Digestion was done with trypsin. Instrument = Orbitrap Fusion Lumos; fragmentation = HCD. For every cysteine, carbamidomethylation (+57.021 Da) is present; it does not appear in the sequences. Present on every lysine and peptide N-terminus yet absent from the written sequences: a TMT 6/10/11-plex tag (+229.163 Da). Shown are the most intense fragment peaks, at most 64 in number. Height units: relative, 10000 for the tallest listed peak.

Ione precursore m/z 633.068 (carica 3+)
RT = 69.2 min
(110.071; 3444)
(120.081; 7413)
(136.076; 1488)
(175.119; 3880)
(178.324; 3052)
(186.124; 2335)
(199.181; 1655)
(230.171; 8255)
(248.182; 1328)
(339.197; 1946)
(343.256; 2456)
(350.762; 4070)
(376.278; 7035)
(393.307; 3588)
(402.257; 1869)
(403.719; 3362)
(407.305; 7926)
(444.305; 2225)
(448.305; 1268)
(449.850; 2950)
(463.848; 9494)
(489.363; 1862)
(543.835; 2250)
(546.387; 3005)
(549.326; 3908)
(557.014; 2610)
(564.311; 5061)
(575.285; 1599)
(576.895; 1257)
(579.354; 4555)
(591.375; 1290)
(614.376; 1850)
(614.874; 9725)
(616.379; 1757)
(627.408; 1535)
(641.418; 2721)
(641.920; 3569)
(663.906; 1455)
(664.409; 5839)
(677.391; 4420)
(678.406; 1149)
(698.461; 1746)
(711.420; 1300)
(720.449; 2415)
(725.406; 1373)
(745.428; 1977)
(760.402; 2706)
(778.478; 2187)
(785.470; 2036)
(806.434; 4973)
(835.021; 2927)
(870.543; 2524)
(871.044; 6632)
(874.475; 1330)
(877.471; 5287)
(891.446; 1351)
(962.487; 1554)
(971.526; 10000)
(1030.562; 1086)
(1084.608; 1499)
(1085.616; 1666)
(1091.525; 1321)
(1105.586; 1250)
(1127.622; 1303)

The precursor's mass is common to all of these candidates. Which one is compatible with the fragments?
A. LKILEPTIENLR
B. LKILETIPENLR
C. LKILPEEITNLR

C; LKILPEEITNLR. Matches (b and y ions) = 10 for A, 7 for B and 12 for C.

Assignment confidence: very strong, 99%
Peaks accounted for: 971.526 y8, 463.848 b4++, 230.171 intact tag, 407.305 b3++, 350.762 b2++, 175.119 y1, 641.920 b7++ iso1, 641.418 b7++, 343.256 b1, 745.428 y6, 616.379 y5, 1085.616 y9 iso1, 1084.608 y9, 874.475 y7, 576.895 b6++